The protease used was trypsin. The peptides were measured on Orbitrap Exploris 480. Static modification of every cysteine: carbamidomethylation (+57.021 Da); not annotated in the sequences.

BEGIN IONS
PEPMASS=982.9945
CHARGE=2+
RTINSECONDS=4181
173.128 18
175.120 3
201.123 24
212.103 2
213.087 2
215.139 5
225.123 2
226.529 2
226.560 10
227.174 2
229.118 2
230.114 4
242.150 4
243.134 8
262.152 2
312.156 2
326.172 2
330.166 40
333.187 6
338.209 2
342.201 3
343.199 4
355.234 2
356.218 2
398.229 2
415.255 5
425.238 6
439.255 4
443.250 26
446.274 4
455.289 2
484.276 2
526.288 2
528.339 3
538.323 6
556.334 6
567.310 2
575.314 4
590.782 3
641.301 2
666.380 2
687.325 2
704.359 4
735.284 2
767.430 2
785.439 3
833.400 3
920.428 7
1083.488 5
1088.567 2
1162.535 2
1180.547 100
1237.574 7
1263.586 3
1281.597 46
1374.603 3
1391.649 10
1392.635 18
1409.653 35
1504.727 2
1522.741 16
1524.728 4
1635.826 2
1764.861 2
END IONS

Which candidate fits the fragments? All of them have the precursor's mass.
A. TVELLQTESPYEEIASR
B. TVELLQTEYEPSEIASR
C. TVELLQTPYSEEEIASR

Answer: C (TVELLQTPYSEEEIASR). Matched b and y fragment ions: 19 for A, 18 for B and 22 for C.

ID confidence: 99%
Fragment ions: 173.128 is a2 | 175.120 is y1 | 201.123 is b2 | 212.103 is QT-H2O internal | 215.139 is EL-CO internal | 225.123 is EL-H2O internal | 227.174 is LL internal | 229.118 is VE internal | 230.114 is QT internal | 242.150 is LQ internal | 243.134 is EL internal | 262.152 is y2 | 312.156 is b3-H2O | 330.166 is b3 | 333.187 is y3 | 338.209 is ELL-H2O internal | 342.201 is VEL internal | 343.199 is LQT internal | 355.234 is LLQ internal | 356.218 is ELL internal | 415.255 is a4 | 425.238 is b4-H2O | 443.250 is b4 | 446.274 is y4 | 455.289 is VELL internal | 484.276 is ELLQ internal | 528.339 is a5 | 538.323 is b5-H2O | 556.334 is b5 | 575.314 is y5 | 590.782 is y10^2 | 641.301 is y11^2 | 666.380 is b6-H2O | 687.325 is y6-NH3 | 704.359 is y6 | 735.284 is PYSEEE internal | 767.430 is b7-H2O | 785.439 is b7 | 833.400 is y7 | 920.428 is y8 | 1083.488 is y9 | 1162.535 is y10-H2O | 1180.547 is y10 | 1263.586 is y11-H2O | 1281.597 is y11 | 1391.649 is y12-H2O | 1392.635 is y12-NH3 | 1409.653 is y12 | 1504.727 is y13-H2O | 1522.741 is y13 | 1635.826 is y14 | 1764.861 is y15